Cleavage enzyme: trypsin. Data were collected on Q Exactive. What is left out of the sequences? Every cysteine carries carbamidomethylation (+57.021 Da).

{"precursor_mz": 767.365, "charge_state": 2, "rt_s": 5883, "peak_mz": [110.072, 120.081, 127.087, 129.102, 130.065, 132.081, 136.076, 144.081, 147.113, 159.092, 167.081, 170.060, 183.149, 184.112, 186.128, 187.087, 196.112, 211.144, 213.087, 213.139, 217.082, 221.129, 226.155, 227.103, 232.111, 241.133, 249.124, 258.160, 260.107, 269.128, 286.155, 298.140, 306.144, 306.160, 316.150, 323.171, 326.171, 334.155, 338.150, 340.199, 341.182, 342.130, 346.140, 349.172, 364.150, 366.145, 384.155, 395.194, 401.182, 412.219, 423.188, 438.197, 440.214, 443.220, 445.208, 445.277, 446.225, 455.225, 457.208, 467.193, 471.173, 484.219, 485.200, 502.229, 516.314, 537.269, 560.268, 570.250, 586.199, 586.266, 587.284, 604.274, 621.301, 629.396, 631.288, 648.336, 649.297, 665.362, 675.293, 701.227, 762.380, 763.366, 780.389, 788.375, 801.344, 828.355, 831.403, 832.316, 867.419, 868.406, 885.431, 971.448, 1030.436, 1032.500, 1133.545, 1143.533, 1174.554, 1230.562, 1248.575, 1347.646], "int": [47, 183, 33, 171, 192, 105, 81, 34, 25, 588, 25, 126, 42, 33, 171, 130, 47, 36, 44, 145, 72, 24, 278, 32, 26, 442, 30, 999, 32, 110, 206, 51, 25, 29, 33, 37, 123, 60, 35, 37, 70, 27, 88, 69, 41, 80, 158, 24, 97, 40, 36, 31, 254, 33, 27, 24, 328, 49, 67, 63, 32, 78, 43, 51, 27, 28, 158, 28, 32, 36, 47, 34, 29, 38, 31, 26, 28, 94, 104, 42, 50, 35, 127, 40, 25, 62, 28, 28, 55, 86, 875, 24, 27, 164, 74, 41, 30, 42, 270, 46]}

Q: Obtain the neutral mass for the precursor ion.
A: With 1.00728 as the proton mass, (m/z − 1.00728) × 2 = 1532.715 Da.

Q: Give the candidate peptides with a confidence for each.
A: WVDTFPLDNPKDS (confidence 99%)

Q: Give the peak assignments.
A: 349.17 is y3 | 446.23 is y4 | 560.27 is y5 | 675.29 is y6 | 338.15 is y6++ | 788.38 is y7 | 885.43 is y8 | 443.22 is y8++ | 1032.50 is y9 | 1133.55 is y10 | 1248.58 is y11 | 1347.65 is y12 | 286.16 is b2 | 401.18 is b3 | 502.23 is b4 | 649.30 is b5 | 867.42 is y8-H2O | 868.41 is y8-NH3 | 1230.56 is y11-H2O | 484.22 is b4-H2O | 631.29 is b5-H2O | 258.16 is a2 | 621.30 is a5 | 183.15 is internal-PL-CO | 211.14 is internal-PL | 217.08 is internal-DT | 221.13 is internal-TF-CO | 226.16 is internal-PK | 249.12 is internal-TF | 298.14 is internal-VDT-H2O | 316.15 is internal-VDT | 326.17 is internal-PLD | 340.20 is internal-NPK | 341.18 is internal-PKD | 346.14 is internal-DTF-H2O | 364.15 is internal-DTF | 440.21 is internal-PLDN | 455.23 is internal-DNPK | 537.27 is internal-PLDNP | 665.36 is internal-PLDNPK | 120.08 is F immonium | 159.09 is W immonium

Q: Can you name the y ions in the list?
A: y3, y4, y5, y6, y7, y8, y9, y10, y11 and y12.

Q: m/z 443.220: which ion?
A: At m/z 443.220 the ion is y8++, which denotes the last 8 residues (PLDNPKDS), charge 2+.

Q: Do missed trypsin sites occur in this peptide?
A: Count: 1. Location: after K11.